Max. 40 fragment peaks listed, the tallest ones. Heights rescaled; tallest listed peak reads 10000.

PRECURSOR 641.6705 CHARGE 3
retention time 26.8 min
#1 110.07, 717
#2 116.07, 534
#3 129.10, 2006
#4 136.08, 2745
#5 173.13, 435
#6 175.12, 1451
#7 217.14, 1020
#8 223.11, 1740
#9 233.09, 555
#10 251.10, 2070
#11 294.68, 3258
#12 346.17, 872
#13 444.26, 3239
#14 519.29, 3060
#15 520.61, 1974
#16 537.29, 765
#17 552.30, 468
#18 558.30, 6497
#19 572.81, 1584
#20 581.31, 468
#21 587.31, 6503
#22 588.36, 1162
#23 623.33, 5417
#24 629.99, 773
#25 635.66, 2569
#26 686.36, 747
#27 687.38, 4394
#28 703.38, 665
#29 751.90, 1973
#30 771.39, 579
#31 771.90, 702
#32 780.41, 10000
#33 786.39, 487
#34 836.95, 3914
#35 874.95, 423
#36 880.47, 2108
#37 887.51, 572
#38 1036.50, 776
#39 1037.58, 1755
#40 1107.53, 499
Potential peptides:
1) YSLGEKTAADAIDSAVRR (prob. 99%)
Modified residues: none
Monoisotopic mass: 1921.9858 Da
Mass error: +2.0 ppm
Intensity explained: 84%
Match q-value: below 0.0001
From protein: 3-isopropylmalate dehydrogenase (leuB, B2UQ84)
Location: 318-335
Protein's organism: Akkermansia muciniphila
Neutral mass: 1921.990 Da
Fragment assignments: 175.12 -> y1, 588.36 -> y5, 294.68 -> y5++, 887.51 -> y8, 444.26 -> y8++, 537.29 -> y10++, 572.81 -> y11++, 623.33 -> y12++, 687.38 -> y13++, 751.90 -> y14++, 780.41 -> y15++, 520.61 -> y15+++, 836.95 -> y16++, 558.30 -> y16+++, 880.47 -> y17++, 587.31 -> y17+++, 251.10 -> b2, 1036.50 -> b10, 1107.53 -> b11, 686.36 -> y6-NH3, 771.90 -> y15-NH3++, 233.09 -> b2-H2O, 346.17 -> b3-H2O, 223.11 -> a2, 635.66 -> parent-H2O+++, 136.08 -> imm(Y)

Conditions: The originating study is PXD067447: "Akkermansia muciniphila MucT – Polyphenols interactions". The biological source of the sample is Akkermansia muciniphila ATCC BAA-835. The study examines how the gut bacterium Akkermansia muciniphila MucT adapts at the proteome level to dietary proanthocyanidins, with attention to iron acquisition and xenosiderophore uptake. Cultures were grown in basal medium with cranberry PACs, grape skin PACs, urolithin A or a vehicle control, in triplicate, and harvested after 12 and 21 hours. Recorded for this sample: strain: MucT (ATCC BAA-835); material: cells; medium: basal medium; treatment: vehicle control; time: 21 h. Protease for the digest: trypsin. Tandem mass spectra were obtained on Orbitrap Exploris 480 by means of HCD fragmentation.